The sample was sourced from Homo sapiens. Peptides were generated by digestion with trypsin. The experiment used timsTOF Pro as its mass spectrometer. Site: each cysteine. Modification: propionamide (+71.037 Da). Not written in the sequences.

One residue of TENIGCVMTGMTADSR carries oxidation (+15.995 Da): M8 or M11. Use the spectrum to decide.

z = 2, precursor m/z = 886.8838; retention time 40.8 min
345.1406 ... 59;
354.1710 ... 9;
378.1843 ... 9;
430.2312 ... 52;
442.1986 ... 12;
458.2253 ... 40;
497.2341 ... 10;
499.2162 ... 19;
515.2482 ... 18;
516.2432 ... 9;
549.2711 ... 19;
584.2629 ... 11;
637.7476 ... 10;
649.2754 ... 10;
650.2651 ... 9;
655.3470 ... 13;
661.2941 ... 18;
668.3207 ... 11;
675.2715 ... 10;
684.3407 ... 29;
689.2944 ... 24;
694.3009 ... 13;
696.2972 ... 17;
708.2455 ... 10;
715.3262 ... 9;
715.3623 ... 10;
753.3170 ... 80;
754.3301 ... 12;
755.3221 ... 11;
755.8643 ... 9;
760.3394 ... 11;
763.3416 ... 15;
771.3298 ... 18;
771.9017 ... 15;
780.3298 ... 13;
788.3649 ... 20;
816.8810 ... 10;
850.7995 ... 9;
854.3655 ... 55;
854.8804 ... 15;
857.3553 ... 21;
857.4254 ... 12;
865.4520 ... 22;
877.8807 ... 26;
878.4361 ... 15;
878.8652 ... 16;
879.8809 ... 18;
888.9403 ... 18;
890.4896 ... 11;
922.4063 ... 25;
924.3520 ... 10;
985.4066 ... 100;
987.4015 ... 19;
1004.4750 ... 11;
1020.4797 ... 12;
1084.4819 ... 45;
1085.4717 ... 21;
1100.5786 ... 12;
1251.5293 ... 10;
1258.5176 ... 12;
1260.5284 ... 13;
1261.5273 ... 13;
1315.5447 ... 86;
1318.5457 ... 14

A fit to y6+ at 696.2972, y7+ at 753.3170 and y8+ at 854.3655 is obtained with M11 and not with M8. Site = M11; peptide = TENIGCVMTGM[Oxidation]TADSR.

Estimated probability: 99%
Fragment annotation: 549.27 [y5+], 696.30 [y6+ +M[Oxidation]], 753.32 [y7+ +G], 854.37 [y8+ +T], 985.41 [y9+ +M], 1084.48 [y10+ +V], 1258.52 [y11+ +C], 1315.54 [y12+ +G], 345.14 [b3+ +TEN], 458.23 [b4+ +I], 515.25 [b5+ +G], 689.29 [b6+ +C], 788.36 [b7+ +V], 1020.48 [y10-CH4SO+], 649.28 [y12-H2O++], 497.23 [b5-H2O+], 771.33 [b7-NH3+], 430.23 [a4+], 661.29 [a6+], 854.88 [prec-CH4SO++], 877.88 [prec-H2O++]